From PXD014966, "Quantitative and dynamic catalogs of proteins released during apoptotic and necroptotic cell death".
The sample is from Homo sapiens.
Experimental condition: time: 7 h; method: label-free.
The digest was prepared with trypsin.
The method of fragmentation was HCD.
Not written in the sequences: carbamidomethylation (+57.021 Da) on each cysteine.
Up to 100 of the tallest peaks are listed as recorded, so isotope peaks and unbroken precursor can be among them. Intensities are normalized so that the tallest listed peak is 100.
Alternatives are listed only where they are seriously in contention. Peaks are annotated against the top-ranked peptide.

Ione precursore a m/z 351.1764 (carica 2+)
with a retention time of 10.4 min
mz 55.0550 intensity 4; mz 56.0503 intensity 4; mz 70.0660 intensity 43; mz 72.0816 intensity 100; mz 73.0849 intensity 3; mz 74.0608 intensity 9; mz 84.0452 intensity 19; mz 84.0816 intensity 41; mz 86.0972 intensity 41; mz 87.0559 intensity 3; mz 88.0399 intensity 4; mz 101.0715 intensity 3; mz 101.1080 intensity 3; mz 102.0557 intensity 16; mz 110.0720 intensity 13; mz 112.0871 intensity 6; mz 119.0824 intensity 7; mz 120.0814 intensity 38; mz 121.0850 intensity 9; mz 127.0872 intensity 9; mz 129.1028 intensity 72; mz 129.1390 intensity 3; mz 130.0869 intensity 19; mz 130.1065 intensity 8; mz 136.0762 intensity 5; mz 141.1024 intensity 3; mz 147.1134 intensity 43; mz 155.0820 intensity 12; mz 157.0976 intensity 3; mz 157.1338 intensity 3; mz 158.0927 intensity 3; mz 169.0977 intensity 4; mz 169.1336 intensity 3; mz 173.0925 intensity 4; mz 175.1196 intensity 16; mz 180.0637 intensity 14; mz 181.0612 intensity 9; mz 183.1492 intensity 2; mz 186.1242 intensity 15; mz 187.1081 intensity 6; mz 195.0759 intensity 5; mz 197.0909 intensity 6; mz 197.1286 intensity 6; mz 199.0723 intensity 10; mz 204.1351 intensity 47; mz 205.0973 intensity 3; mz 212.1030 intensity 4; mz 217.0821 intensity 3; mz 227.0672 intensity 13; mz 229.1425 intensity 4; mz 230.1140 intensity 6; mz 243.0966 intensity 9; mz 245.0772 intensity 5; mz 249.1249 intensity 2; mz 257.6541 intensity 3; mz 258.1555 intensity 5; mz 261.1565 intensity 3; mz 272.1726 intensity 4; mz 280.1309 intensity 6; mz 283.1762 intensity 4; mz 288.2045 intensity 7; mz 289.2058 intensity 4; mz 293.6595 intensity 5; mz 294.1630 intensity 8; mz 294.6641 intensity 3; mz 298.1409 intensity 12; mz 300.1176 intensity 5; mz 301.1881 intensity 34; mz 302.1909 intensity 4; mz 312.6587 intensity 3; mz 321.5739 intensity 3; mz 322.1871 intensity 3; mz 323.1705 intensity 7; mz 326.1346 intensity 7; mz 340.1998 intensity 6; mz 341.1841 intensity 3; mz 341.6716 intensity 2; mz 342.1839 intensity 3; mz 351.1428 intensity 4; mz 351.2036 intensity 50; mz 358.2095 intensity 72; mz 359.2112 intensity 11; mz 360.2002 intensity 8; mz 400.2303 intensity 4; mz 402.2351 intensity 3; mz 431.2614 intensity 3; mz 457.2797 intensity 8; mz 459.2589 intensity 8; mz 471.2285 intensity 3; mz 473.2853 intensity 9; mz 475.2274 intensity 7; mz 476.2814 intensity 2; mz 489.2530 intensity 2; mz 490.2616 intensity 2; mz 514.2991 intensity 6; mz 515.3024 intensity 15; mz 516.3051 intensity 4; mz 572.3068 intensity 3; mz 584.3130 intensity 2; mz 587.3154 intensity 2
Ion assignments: 147.1134 = y1 | 204.1351 = y2 | 301.1881 = y3 | 358.2095 = y4 | 457.2797 = y5 | 229.1425 = y5 2+ | 572.3068 = y6 | 245.0772 = b2 | 129.1028 = y1-H2O | 130.0869 = y1-NH3 | 186.1242 = y2-H2O | 187.1081 = y2-NH3 | 283.1762 = y3-H2O | 340.1998 = y4-H2O | 341.1841 = y4-NH3 | 227.0672 = b2-H2O | 326.1346 = b3-H2O | 102.0557 = a1 | 217.0821 = a2 | 127.0872 = int. GP-CO | 155.0820 = int. GP | 157.0976 = int. VG | 212.1030 = int. GPG | 70.0660 = imm(P) | 72.0816 = imm(V) | 84.0452 = imm(E-H2O) | 84.0816 = imm(K-NH3) | 88.0399 = imm(D) | 101.1080 = imm(K) | 73.0849 = imm(V) M+1 | 130.1065 = y1-H2O M+1 | 302.1909 = y3 M+1 | 359.2112 = y4 M+1
Top candidate: EDVGPGK, firm
Chemical formula: C29H48N8O12
Monoisotopic mass: 700.3392 Da
Matched intensity: 58%
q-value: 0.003
Protein match: Aldo-keto reductase family 1 member A1 (AKR1A1, P14550)
Species: Homo sapiens
Order not fixed by the main ion series: none